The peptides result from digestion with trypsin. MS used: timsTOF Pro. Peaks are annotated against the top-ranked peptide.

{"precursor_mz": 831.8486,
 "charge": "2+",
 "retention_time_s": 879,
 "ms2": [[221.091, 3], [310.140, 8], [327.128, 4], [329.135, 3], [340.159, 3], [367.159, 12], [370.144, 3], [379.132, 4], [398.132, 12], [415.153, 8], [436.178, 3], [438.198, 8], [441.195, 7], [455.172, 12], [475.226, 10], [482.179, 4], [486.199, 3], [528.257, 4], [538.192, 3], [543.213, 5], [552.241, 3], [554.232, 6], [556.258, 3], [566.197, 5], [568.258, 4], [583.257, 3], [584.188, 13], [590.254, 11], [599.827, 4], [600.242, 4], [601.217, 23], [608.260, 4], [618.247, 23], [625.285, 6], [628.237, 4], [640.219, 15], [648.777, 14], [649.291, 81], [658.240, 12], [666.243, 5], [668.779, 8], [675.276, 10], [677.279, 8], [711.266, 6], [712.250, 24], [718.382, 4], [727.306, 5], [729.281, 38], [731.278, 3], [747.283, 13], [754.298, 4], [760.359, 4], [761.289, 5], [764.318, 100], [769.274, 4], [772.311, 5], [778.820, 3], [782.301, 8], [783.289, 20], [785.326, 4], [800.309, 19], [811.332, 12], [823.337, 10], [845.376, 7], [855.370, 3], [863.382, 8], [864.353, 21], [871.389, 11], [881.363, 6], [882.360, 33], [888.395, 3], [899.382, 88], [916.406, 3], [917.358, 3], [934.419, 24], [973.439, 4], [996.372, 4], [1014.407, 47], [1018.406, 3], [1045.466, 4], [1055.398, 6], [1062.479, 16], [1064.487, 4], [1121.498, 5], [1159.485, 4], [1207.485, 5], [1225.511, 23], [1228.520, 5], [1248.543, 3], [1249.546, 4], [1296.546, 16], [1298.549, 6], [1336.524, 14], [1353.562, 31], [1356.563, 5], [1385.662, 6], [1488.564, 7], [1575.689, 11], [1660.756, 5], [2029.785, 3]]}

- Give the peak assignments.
  310.140 = y3 +YGA, 367.159 = y4 +G, 438.198 = y5 +A, 552.241 = y6 +N, 649.291 = y7 +P, 764.318 = y8 +D, 863.382 = y9 +V, 934.419 = y10 +A, 1062.479 = y12 +GA, 1248.543 = y14 +GE, 415.153 = b5, 601.217 = b7 +GE, 658.240 = b8 +G, 729.281 = b9 +A, 800.309 = b10 +A, 899.382 = b11 +V, 1014.407 = b12 +D, 1225.511 = b14 +PN, 1296.546 = b15 +A, 1353.562 = b16 +G, 747.283 = y8-NH3, 845.376 = y9-H2O, 916.406 = y10-H2O, 1045.466 = y12-NH3, 398.132 = b5-NH3, 584.188 = b7-NH3, 711.266 = b9-H2O, 712.250 = b9-NH3, 782.301 = b10-H2O, 783.289 = b10-NH3, 881.363 = b11-H2O, 882.360 = b11-NH3, 1207.485 = b14-H2O, 1336.524 = b16-NH3, 871.389 = a11, 823.337 = p-NH3++, 221.091 = internal GY, 327.128 = internal DPN, 340.159 = internal PNAG, 1249.546 = y14 M+1

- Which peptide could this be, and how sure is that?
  {"GGDNAGEGAAVDPNAGYGA": 0.99}

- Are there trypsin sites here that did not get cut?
  No missed cleavages.